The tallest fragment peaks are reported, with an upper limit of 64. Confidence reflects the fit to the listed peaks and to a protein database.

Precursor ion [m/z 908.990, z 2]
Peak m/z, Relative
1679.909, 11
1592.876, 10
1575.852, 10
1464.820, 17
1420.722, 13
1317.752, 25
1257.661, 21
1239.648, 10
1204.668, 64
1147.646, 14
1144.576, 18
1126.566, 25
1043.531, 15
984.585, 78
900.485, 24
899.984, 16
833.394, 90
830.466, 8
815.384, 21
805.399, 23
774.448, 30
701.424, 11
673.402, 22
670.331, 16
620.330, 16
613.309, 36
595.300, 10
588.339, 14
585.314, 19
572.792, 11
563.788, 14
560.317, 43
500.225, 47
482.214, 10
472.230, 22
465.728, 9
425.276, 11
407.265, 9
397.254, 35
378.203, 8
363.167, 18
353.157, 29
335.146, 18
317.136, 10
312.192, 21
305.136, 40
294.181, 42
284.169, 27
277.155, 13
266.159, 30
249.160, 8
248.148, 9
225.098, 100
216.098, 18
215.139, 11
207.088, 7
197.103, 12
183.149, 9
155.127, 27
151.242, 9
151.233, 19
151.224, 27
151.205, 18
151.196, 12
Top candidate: HSQFIGYPITLYLEK[Label:13C(6)15N(2)] (confidence 0.65); or HSQFLGYPITLYLEK[Label:13C(6)15N(2)] (confidence 0.30)
Observed mass: 1815.965 Da
Ion assignments for the first candidate:
155.127  y1
284.169  y2
397.254  y3
560.317  y4
673.402  y5
774.448  y6
984.585  y8
1147.646  y9
1204.668  y10
1317.752  y11
1464.820  y12
1592.876  y13
1679.909  y14
225.098  b2
353.157  b3
500.225  b4
613.309  b5
670.331  b6
833.394  b7
465.728  b8 2+
1043.531  b9
1144.576  b10
572.792  b10 2+
1257.661  b11
1420.722  b12
266.159  y2-H2O
1575.852  y13-NH3
207.088  b2-H2O
335.146  b3-H2O
482.214  b4-H2O
595.300  b5-H2O
815.384  b7-H2O
1126.566  b10-H2O
563.788  b10-H2O 2+
1239.648  b11-H2O
620.330  b11-H2O 2+
197.103  a2
472.230  a4
585.314  a5
805.399  a7
899.984  p-H2O 2+
215.139  internal IT
216.098  internal SQ
249.160  internal LY-CO
277.155  internal LY
294.181  internal PIT-H2O
312.192  internal PIT
363.167  internal SQF
378.203  internal TLY
425.276  internal PITL
588.339  internal PITLY
701.424  internal PITLYL
900.485  p-H2O 2+ 13C

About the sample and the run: Taxonomy: Homo sapiens. Instrument of acquisition: Orbitrap Fusion.